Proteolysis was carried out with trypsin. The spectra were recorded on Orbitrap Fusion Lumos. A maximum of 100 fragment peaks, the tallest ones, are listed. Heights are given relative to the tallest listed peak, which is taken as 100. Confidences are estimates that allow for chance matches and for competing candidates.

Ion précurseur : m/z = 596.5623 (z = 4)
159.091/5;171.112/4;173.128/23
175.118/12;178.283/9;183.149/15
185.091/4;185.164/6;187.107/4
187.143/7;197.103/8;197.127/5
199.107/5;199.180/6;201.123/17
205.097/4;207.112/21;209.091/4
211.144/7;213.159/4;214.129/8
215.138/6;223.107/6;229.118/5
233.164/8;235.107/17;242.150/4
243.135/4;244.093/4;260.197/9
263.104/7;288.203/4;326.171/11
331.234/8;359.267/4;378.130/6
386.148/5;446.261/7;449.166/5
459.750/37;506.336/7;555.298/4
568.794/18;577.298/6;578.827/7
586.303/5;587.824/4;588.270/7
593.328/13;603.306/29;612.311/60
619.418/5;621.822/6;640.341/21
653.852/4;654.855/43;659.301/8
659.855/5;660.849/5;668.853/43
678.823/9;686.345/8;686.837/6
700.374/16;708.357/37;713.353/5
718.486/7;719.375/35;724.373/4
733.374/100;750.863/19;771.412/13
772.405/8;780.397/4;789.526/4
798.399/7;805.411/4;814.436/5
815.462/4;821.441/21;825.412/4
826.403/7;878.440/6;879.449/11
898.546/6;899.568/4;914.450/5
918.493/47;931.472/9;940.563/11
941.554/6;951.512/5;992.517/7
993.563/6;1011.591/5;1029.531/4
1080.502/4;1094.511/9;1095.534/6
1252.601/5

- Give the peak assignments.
  y2: 260.197
y3: 331.234
y4: 446.261
y5: 593.328
y6: 708.357
y7: 821.441
y8: 918.493
y8(2+): 459.750
b2: 214.129
b6: 640.341
b11(2+): 568.794
b12(2+): 612.311
b13(2+): 668.853
b14(2+): 733.374
y9-18: 1029.531
b2-17: 197.103
b12-18(2+): 603.306
b14-18(2+): 724.373
internal PT-28: 171.112
internal SL-28: 173.128
internal PL-28: 183.149
internal TI-28: 187.143
internal TI-18: 197.127
internal PT: 199.107
internal SL: 201.123
internal PL: 211.144
internal TI: 215.138
internal ID: 229.118
internal DF-28: 235.107
internal LE: 243.135
internal DF: 263.104
internal PLD: 326.171
internal DFD: 378.130
internal DFDA: 449.166
internal PLDFD: 588.270
internal PLDFDA: 659.301

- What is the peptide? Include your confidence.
    GRPTIDGRPGESLEPLDFDALK	0.99

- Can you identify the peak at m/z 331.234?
  m/z 331.234: y3, the last 3 residues (ALK), charge 1+.